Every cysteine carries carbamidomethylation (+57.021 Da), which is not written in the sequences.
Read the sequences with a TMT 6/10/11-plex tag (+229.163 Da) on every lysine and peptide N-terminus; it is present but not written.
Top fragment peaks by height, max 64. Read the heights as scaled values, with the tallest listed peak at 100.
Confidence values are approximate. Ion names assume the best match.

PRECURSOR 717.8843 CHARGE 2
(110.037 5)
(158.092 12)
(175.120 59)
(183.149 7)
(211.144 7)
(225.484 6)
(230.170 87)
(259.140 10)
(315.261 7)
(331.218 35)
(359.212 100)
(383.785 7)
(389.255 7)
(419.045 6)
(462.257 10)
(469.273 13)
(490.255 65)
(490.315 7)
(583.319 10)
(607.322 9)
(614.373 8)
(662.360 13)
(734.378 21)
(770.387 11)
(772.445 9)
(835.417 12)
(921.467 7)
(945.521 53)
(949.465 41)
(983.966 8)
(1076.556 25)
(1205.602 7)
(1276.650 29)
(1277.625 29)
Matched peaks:
175.120,y1 +R
389.255,y3 +LT
945.521,y8
1076.556,y9 +M
359.212,b1 +E
490.255,b2 +M
734.378,b4 +PF
835.417,b5 +T
949.465,b6 +N
158.092,y1-NH3
259.140,y2-NH3
469.273,y4-NH3
583.319,y5-NH3
331.218,a1
462.257,a2
921.467,a6
183.149,PL-CO internal
211.144,PL internal
230.170,cleaved tag
First choice: EMPFTNPLTR
Match probability: 99%
Alternative assignments: nothing close
PTMs: only the fixed ones; Formula: C61[13C]4H104N15[15N]O18S; Theoretical neutral mass: 1433.7540 Da; Intensity explained: 78%; Protein's organism: Homo sapiens; Neutral mass: 1433.754 Da; Order not shown by the fragments: P3-F4, L8-T9

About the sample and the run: The biological source of the sample is Homo sapiens. The sample: material: lysate mix of HEK293, K-562, HepG2 cells and placenta; method: kinobeads pull-down, TMT labelled. Peptides were produced with trypsin as the protease.